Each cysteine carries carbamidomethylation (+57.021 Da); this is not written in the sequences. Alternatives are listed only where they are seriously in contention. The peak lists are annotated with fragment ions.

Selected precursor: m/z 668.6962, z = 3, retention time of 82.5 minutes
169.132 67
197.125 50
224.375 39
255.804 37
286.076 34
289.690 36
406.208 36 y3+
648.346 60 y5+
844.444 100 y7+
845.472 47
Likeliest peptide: AFDKIETLELPVIECVK, 0.60; anything else, 0.40

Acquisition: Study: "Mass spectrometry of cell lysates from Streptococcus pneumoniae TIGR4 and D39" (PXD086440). Species listed for the study: Streptococcus pneumoniae TIGR4 and Streptococcus pneumoniae D39. The sample: strain: TIGR4; genotype: wild type; material: cell lysate; extract: size-exclusion fractions 4-5, >10 kDa, SDS-PAGE band. The digest was prepared with trypsin. The mass spectrometer used for acquisition was Q Exactive HF.